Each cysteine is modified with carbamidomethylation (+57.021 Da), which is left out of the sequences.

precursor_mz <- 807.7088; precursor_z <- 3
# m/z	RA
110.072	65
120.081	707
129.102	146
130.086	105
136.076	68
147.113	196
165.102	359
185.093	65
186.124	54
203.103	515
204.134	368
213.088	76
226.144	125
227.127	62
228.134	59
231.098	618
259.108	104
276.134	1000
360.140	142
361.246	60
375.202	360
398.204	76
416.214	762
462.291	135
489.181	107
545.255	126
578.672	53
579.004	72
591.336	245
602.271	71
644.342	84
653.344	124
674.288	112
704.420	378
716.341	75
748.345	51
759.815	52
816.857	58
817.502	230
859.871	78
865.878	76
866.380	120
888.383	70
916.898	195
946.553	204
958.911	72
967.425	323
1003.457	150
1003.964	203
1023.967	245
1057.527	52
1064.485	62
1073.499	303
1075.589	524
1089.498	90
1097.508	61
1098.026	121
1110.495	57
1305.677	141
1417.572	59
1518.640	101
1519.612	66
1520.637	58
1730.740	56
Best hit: FQVITGGHYDVDCRLEDPDGK (confidence 0.99)
Modifications: only the fixed ones; Molecular formula: C104H157N29O36S; Precursor error: -0.9 ppm; Explained intensity: 53%; Bond coverage: 10 of 20; Protein: Transmembrane emp24 domain-containing protein 7 (TMED7, Q9Y3B3); Precursor neutral mass: 2420.105 Da; Order not fixed by the main ion series: F1-Q2, H8-D12, C13-D17, P18-D19
Peak assignments: 110.072: immonium H; 120.081: immonium F; 129.102: y1-H2O+; 130.086: y1-NH3+; 136.076: immonium Y; 147.113: y1+; 185.093: DP-CO internal; 186.124: y2-H2O+; 204.134: y2+; 213.088: DP internal; 228.134: QV internal; 259.108: b2-NH3+; 276.134: b2+; 375.202: b3+; 398.204: y4-H2O+; 416.214: y4+; 545.255: y9++; 859.871: y14++; 888.383: y15++; 916.898: y16++; 958.911: y17-NH3++; 967.425: y17++; 1003.457: b17++; 1003.964: b17++ isotope; 1023.967: y18++; 1064.485: y19-H2O++; 1073.499: y19++; 1089.498: y9+

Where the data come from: Species: Homo sapiens. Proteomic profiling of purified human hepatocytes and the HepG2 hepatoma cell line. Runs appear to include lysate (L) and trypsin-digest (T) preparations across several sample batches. Conditions of this sample: method: Q Exactive, LC-MS/MS. Fragmentation used: HCD.